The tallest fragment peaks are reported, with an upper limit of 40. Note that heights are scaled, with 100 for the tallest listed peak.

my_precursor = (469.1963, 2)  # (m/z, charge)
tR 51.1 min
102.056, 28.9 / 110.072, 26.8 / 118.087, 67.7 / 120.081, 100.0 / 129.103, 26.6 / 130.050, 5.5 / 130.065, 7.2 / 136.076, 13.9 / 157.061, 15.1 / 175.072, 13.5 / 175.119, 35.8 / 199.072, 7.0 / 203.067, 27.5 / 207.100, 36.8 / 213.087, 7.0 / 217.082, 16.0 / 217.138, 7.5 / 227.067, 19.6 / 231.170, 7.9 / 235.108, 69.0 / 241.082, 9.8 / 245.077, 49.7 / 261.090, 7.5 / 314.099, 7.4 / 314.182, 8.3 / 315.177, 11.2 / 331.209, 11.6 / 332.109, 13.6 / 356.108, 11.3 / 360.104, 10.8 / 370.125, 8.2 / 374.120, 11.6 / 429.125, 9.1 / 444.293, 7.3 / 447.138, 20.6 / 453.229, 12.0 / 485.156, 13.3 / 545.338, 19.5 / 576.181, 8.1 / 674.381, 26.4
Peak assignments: 118.087 is y1+, 231.170 is y2+, 203.067 is b2+, 332.109 is b3+, 447.138 is b4+, 576.181 is b5+, 314.099 is b3-H2O+, 429.125 is b4-H2O+, 175.072 is a2+, 356.108 is int EDE-H2O, 360.104 is int DED, 374.120 is int EDE, 102.056 is immonium E
Peptide: SDEDEMIV - 0.99
PTMs: none
Molecular formula: C37H60N8O18S
Mass error: +3.6 ppm
Intensity explained: 29%
Bond coverage: 6 of 7
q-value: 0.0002
Source protein: Flagellar motor switch protein FliG (HMPREF9195_02249, A0AA87TE21)
Order not fixed by the main ion series: S1-D2

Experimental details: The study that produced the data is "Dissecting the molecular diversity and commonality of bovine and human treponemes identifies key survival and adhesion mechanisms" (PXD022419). The sample: material: cell pellet. Proteins were subjected to digestion with trypsin. The mass spectrometer used for acquisition was Q Exactive.